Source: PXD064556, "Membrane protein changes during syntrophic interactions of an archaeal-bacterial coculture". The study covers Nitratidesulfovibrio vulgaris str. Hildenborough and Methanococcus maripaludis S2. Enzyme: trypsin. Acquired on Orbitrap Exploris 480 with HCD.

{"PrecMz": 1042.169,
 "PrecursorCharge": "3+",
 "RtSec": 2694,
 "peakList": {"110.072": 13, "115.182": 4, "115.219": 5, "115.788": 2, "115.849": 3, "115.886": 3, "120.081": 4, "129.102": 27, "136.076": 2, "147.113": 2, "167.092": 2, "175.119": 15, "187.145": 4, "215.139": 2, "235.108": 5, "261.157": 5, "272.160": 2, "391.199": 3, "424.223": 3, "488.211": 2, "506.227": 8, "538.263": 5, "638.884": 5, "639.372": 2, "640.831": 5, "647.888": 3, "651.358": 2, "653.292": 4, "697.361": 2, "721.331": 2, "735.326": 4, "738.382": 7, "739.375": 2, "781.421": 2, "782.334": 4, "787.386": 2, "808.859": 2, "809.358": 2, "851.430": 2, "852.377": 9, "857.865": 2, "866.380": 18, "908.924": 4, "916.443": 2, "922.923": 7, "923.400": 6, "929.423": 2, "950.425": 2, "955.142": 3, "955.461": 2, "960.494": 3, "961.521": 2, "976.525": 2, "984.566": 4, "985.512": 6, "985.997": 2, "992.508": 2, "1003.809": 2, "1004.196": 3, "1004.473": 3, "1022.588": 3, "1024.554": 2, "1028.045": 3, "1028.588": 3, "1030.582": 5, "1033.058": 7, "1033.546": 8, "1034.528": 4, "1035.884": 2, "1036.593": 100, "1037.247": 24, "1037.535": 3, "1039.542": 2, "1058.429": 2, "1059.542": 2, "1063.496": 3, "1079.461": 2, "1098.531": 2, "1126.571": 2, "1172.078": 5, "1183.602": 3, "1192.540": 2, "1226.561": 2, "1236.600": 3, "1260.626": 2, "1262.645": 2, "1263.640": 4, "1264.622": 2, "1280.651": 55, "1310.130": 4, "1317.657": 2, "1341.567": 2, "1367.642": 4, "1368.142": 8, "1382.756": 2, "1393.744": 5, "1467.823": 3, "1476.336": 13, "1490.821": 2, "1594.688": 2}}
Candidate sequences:
* DFKDFEFEFFNAGHIPGSSTISLNYGGK	very high
Theoretical neutral mass: 3123.4614 Da
Explained intensity: 42%
Bonds covered: 18 of 27
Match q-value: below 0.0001
Species: Methanococcus maripaludis
Measured neutral mass: 3123.485 Da
Ion assignments: [(147.113, "y1 +K"), (261.157, "y3 +GG"), (424.223, "y4 +Y"), (538.263, "y5 +N"), (651.358, "y6 +L"), (738.382, "y7 +S"), (1039.542, "y10 +STI"), (1126.571, "y11 +S"), (1183.602, "y12 +G"), (1280.651, "y13 +P"), (640.831, "y13 2+"), (1393.744, "y14 +I"), (697.361, "y14 2+"), (960.494, "y19 2+"), (1098.531, "y21 2+ +EF"), (1172.078, "y22 2+ +F"), (1236.600, "y23 2+ +E"), (1310.130, "y24 2+ +F"), (1367.642, "y25 2+ +D"), (391.199, "b3 +DFK"), (506.227, "b4 +D"), (653.292, "b5 +F"), (782.334, "b6 +E"), (1594.688, "b13"), (866.380, "b14 2+ +H"), (922.923, "b15 2+ +I"), (129.102, "y1-H2O"), (1262.645, "y13-H2O"), (1263.640, "y13-NH3"), (488.211, "b4-H2O"), (857.865, "b14-NH3 2+"), (235.108, "a2"), (110.072, "imm. H"), (120.081, "imm. F"), (136.076, "imm. Y"), (1368.142, "y25 2+ iso1")]